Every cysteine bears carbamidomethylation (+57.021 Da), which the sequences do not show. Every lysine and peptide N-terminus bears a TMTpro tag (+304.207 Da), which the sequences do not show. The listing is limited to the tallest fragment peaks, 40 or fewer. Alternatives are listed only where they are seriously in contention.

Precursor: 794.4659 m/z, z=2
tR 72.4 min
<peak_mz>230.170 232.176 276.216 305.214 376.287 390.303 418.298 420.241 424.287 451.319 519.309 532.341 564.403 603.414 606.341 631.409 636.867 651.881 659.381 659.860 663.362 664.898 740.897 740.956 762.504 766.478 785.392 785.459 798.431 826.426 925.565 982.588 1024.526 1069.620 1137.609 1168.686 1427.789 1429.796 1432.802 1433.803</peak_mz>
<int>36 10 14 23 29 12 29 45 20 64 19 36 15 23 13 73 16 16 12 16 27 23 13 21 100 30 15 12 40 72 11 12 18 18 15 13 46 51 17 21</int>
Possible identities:
1. DVSGYPTIK	low
2. DVSGYPTLK	low
Mass alone cannot separate the I and L versions.
Measured neutral mass: 1586.917 Da
Assignments, taking the likeliest candidate: y1 451.319; y2 564.403; y4 762.504; y5 925.565; y6 982.588; y7 1069.620; y8 1168.686; b1 420.241; b2 519.309; b3 606.341; b4 663.362; b5 826.426; b7 1024.526; b8 1137.609; a5 798.431; prec-H2O++ 785.459; intact tag 305.214

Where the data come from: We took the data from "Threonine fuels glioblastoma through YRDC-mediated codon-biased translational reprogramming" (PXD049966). Species sampled: Homo sapiens. The sample: strain: GSC456; material: glioblastoma stem cells; health: glioblastoma; fraction: 04. Protease for the digest: trypsin. Spectra were acquired by HCD fragmentation; the instrument was Orbitrap Fusion Lumos.